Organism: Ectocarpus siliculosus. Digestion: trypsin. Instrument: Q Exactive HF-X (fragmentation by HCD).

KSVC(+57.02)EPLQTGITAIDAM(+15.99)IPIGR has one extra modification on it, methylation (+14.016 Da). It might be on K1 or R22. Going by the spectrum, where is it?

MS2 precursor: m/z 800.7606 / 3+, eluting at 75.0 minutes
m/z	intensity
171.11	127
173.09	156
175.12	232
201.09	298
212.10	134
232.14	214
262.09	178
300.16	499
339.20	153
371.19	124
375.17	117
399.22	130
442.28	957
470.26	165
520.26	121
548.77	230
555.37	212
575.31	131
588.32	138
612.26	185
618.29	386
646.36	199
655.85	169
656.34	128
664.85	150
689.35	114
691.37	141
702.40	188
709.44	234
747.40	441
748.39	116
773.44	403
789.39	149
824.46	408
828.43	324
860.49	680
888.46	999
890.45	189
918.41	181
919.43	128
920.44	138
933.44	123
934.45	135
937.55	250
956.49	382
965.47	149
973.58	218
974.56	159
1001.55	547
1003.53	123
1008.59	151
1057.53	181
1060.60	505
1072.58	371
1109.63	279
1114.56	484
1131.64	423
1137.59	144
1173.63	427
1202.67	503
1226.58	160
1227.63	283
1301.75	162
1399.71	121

The residue carrying it is K1: K(+14.02)SVC(+57.02)EPLQTGITAIDAM(+15.99)IPIGR. Supporting ion data: y4 at 442.28, y8 at 888.46 and y9 at 1001.55. Fit: K1, not R22.

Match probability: 99%
Fragment assignments:
175.12	y1 +R
232.14	y2 +G
442.28	y4 +PI
555.37	y5 +I
702.40	y6 +M(+15.99)
773.44	y7 +A
888.46	y8 +D
1001.55	y9 +I
1072.58	y10 +A
1173.63	y11 +T
618.29	b5
828.43	b7 +PL
956.49	b8 +Q
1057.53	b9 +T
1114.56	b10 +G
1227.63	b11 +I
664.85	b12 2+ +T
1399.71	b13 +A
709.44	y7-CH4SO
824.46	y8-CH4SO
937.55	y9-CH4SO
1008.59	y10-CH4SO
1109.63	y11-CH4SO
520.26	b9-H2O 2+
548.77	b10-H2O 2+
655.85	b12-H2O 2+
656.34	b12-NH3 2+
691.37	b13-H2O 2+
748.39	b14-NH3 2+
171.11	int GI
173.09	int TA
339.20	int PLQ
371.19	int AIDA
Probably mixed in: AEVVAASILTASEIAR [z=2] - b2 201.09, b3 300.16, b4 399.22, b5 470.26, y5 575.31, y6 646.36, y7 747.40, y8 860.49, y10 1060.60, y11 1131.64, y12 1202.67, y13 1301.75